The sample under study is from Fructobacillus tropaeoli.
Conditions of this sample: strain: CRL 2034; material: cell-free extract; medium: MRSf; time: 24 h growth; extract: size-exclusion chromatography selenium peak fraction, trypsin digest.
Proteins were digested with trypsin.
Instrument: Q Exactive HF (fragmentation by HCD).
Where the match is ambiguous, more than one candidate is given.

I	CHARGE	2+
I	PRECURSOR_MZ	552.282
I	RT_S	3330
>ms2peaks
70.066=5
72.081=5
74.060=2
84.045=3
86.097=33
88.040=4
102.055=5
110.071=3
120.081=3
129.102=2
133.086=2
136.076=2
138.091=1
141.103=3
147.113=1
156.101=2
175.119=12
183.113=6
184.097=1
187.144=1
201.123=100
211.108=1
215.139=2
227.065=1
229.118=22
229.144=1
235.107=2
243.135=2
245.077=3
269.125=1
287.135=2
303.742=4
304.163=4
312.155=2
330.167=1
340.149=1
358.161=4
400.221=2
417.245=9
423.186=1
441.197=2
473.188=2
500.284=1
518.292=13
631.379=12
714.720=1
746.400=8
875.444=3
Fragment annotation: T immonium at 74.060 | E-H2O immonium at 84.045 | L/I immonium at 86.097 | a(1) at 88.040 | E immonium at 102.055 | y(1) at 175.119 | internal-LT-CO at 187.144 | a(2) at 201.123 | b(2)-H2O at 211.108 | internal-LT at 215.139 | internal-ED-H2O at 227.065 | b(2) at 229.118 | internal-LE at 243.135 | internal-ED at 245.077 | y(2)-NH3 at 287.135 | y(2) at 304.163 | a(3) at 330.167 | b(3)-H2O at 340.149 | b(3) at 358.161 | y(3)-NH3 at 400.221 | y(3) at 417.245 | b(4) at 473.188 | y(4)-H2O at 500.284 | y(4) at 518.292 | y(5) at 631.379 | y(6) at 746.400 | y(7) at 875.444
Sequence: DLEDLTLER, probability 0.99
Modifications: none; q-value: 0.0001; Protein: Argininosuccinate synthase (argG, A0A3F3H339); Taxon: Fructobacillus tropaeoli; Residues the ladder does not order: D1-L2